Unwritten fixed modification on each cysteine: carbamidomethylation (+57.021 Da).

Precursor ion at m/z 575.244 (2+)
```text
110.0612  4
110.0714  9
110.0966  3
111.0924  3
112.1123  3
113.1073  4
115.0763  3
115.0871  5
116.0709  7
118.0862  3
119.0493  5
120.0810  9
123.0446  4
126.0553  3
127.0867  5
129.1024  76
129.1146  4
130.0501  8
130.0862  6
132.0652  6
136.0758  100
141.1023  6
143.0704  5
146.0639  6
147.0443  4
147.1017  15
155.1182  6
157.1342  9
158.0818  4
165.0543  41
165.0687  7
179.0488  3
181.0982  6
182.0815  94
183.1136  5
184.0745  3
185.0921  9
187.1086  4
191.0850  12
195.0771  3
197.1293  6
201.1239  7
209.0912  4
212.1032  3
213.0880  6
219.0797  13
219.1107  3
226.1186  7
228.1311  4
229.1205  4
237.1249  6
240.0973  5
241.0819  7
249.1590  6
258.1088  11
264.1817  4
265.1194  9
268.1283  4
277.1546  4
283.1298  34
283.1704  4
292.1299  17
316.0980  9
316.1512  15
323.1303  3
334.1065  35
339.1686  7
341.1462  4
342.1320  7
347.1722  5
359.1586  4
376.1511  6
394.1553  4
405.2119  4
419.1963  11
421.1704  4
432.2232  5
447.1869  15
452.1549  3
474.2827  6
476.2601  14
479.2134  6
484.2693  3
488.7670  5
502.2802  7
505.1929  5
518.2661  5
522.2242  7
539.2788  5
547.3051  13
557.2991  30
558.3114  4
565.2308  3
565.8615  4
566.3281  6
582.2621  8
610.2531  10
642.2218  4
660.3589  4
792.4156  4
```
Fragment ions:
182.0815	y1
283.1298	y2
219.0797	b2
334.1065	b3
447.1869	b4
610.2531	b5
265.1194	y2-H2O
394.1553	y3-H2O
522.2242	y4-H2O
316.0980	b3-H2O
191.0850	a2
419.1963	a4
582.2621	a5
316.1512	internal SDL
341.1462	internal QET-H2O
359.1586	internal QET
405.2119	internal LYQ
421.1704	internal YQE
479.2134	internal SDLY
136.0758	imm Y
Peptide: MSDLYQETY
Match confidence: secure, 99%
Chemical formula: C50H72N10O19S
Cleavages seen: 6 of 8
Protein match: Palmitoyltransferase ZDHHC4 (ZDHHC4, Q9NPG8)
Protein's organism: Homo sapiens
Observed mass: 1148.473 Da
Residues the ladder does not order: M1-S2, Q6-E7

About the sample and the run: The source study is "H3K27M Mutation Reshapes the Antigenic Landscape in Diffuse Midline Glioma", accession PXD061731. Species of origin: Homo sapiens. Experimental condition: strain: BT245; material: cells; genotype: H3K27M knockout (mutant H3F3A allele disrupted); health: diffuse midline glioma, H3K27-altered; treatment: untreated; medium: tumour stem medium; extract: HLA class I immunoprecipitation (W6/32). Was there a digestion step? No, the peptides were measured without protease treatment. Which instrument and fragmentation? Orbitrap Exploris 480 and HCD.